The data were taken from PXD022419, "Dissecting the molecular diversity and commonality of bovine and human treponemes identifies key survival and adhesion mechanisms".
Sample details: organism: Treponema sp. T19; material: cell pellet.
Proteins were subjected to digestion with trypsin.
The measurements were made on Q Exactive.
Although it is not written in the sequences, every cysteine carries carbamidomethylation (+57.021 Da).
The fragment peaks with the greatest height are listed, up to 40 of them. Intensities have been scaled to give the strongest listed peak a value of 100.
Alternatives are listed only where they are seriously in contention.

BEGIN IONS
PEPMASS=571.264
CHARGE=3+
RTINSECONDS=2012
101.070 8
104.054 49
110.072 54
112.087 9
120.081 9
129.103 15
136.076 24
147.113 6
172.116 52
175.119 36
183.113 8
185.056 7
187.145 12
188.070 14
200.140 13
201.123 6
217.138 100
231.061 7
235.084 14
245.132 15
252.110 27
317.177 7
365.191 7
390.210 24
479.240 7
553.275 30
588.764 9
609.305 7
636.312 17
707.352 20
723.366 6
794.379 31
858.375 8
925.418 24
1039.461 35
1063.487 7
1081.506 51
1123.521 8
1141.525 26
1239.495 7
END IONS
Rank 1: MIINHNMSAM(ox)YSQR, probability 85%
Mods: oxidation on M10; Monoisotopic mass: 1710.7640 Da; Intensity explained: 65%; Bond coverage: 6 of 13; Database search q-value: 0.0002; Neutral mass: 1710.770 Da; Stretches of unproven order: M1-I2, I3-N6, S8-M10, S12-Q13
Labelled peaks: 101.070 is immonium Q, 104.054 is immonium M, 110.072 is immonium H, 112.087 is immonium R-NH3, 136.076 is immonium Y, 175.119 is y1, 217.138 is a2, 245.132 is b2, 252.110 is NH internal, 365.191 is INH internal, 390.210 is y3, 479.240 is INHN internal, 553.275 is y4, 636.312 is y5-CH4SO, 707.352 is y6-CH4SO, 723.366 is b6, 794.379 is y7-CH4SO, 858.375 is y7, 925.418 is y8-CH4SO, 1039.461 is y9-CH4SO